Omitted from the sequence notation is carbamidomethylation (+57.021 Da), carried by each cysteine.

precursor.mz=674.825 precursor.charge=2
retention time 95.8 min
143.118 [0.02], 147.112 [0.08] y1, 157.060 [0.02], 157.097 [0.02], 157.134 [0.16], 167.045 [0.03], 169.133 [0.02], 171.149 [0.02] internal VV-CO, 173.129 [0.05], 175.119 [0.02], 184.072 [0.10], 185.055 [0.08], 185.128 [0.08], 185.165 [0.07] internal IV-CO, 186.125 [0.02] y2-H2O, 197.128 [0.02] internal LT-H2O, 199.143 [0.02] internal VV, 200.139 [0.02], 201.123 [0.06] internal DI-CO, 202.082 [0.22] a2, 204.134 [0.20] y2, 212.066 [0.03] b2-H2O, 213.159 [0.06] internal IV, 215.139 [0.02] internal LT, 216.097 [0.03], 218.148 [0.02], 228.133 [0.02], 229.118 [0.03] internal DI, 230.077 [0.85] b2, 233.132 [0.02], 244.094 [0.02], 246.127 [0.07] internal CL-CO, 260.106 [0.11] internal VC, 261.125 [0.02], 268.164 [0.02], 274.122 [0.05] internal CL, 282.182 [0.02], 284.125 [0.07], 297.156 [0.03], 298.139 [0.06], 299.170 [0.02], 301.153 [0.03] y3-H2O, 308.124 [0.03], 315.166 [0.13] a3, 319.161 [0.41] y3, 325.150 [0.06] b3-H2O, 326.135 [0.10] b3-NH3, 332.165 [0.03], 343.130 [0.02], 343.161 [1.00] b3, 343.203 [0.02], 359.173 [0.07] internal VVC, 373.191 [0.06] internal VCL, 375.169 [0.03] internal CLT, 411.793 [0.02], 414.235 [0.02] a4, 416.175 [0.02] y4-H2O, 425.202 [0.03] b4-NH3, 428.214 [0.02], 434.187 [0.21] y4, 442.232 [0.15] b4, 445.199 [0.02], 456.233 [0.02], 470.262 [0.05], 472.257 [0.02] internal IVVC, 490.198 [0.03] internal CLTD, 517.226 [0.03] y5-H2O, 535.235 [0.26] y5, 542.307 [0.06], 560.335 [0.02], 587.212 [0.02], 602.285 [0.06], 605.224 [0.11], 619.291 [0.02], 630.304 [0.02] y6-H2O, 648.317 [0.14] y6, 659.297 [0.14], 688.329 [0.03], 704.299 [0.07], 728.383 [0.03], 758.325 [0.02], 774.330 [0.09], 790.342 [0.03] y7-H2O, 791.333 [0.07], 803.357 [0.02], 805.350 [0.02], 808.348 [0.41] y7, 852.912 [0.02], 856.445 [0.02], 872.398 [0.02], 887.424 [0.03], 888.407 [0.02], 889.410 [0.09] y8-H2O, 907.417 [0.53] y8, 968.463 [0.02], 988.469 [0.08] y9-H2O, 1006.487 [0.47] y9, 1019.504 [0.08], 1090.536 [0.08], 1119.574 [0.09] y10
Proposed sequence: NDIVVCLTDN(deam)GK - 99%
Elemental formula: C55H93N15O22S; Calculated monoisotopic mass: 1347.6340 Da; Matched intensity: 74%; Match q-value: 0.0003; Organism: Bdellovibrio bacteriovorus; Observed mass: 1347.635 Da; Residues the ladder does not order: N1-D2

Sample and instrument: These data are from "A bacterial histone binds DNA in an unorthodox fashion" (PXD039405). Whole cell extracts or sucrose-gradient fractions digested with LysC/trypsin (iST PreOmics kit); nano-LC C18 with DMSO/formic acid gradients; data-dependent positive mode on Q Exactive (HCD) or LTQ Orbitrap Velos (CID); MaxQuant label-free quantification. Experimental condition: organism: Bdellovibrio bacteriovorus; material: cells; extract: whole cell extract; method: Q Exactive, HCD, 120 min gradient. Enzymatic digestion was performed using trypsin. The data were collected using HCD fragmentation.